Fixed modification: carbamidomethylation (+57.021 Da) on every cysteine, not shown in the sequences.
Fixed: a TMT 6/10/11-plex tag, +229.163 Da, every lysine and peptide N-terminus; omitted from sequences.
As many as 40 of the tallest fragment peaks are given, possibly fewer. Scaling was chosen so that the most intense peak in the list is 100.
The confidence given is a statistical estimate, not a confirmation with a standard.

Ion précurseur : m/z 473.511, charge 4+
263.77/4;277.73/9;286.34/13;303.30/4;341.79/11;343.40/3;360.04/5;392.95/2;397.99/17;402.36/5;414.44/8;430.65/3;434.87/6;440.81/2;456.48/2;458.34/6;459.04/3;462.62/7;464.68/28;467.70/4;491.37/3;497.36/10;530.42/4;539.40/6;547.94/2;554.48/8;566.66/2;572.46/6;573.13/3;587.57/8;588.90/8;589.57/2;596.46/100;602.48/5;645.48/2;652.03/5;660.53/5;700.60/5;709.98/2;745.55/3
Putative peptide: LAGTQPLEVLEAVQR, carrying a calcium ion in place of two protons (+37.947 Da) at an undetermined site
Est. probability: 90%
Taxon: Mus musculus
Marked peaks:
263.77/4 "?";277.73/9 "?";286.34/13 "y2-NH3+";303.30/4 "y2+";341.79/11 "?";343.40/3 "b1+";360.04/5 "?";392.95/2 "?";397.99/17 "?";402.36/5 "y3+";414.44/8 "b2+";430.65/3 "?";434.87/6 "?";440.81/2 "?";456.48/2 "?";458.34/6 "?";459.04/3 "?";462.62/7 "?";464.68/28 "?";467.70/4 "?";491.37/3 "y8++";497.36/10 "?";530.42/4 "?";539.40/6 "?";547.94/2 "y9++";554.48/8 "b4-H2O+";566.66/2 "?";572.46/6 "b4+";573.13/3 "?";587.57/8 "y10-H2O++";588.90/8 "b9++";589.57/2 "?";596.46/100 "y10++";602.48/5 "y5+";645.48/2 "b10++";652.03/5 "?";660.53/5 "y11++";700.60/5 "b5+";709.98/2 "b11++";745.55/3 "b12++"

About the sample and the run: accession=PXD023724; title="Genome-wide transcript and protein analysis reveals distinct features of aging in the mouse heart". Species: Mus musculus. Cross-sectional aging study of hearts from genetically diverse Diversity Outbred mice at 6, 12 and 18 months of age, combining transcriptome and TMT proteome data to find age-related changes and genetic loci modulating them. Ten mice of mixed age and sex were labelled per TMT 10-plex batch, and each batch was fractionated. Sample details: strain: Diversity Outbred; material: heart; mixed in run: 10 mice of ages 6, 12 and 18 months, both sexes. Enzymatic digestion was performed using trypsin. Instrument: Orbitrap Fusion; fragmentation: CID. Low-resolution MS/MS; allow 0.5 m/z on fragment masses.